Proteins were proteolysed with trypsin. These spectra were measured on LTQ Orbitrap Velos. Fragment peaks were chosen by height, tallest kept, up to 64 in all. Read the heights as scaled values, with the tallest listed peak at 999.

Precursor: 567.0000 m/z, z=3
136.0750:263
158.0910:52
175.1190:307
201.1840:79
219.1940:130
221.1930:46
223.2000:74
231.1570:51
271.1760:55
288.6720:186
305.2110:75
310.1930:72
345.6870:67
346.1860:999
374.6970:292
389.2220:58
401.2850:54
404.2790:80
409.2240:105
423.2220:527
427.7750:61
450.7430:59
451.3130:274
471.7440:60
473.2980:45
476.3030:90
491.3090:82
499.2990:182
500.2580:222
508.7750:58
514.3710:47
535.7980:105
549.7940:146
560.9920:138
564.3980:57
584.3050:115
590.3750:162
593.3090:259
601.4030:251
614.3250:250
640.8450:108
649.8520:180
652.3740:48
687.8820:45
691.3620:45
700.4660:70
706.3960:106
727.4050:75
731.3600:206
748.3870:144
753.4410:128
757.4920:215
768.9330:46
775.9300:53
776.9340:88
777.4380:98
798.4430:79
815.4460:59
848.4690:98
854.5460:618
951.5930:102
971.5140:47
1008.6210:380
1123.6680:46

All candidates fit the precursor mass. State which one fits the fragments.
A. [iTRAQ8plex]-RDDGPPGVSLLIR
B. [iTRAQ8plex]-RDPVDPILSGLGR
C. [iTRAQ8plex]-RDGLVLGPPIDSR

[iTRAQ8plex]-RDDGPPGVSLLIR (A). Tally of matched b and y ions: 24 for A, 4 for B and 4 for C.

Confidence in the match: 99%
Labelled peaks:
| m/z | ion |
|---|---|
| 158.09 | y1-NH3 |
| 175.12 | y1 |
| 231.16 | b1²⁺ |
| 271.18 | y2-NH3 |
| 288.67 | b2²⁺ |
| 305.21 | tag ion |
| 346.19 | b3²⁺ |
| 374.70 | b4²⁺ |
| 401.29 | y3 |
| 423.22 | b5²⁺ |
| 427.78 | y8²⁺ |
| 471.74 | b6²⁺ |
| 476.30 | y9²⁺ |
| 500.26 | b7²⁺ |
| 514.37 | y4 |
| 549.79 | b8²⁺ |
| 560.99 | precursor-H2O³⁺ |
| 584.31 | b9-H2O²⁺ |
| 593.31 | b9²⁺ |
| 601.40 | y5 |
| 640.85 | b10-H2O²⁺ |
| 649.85 | b10²⁺ |
| 691.36 | b3 |
| 700.47 | y6 |
| 706.40 | b11²⁺ |
| 731.36 | b4-NH3 |
| 748.39 | b4 |
| 757.49 | y7 |
| 854.55 | y8 |
| 951.59 | y9 |
| 1008.62 | y10 |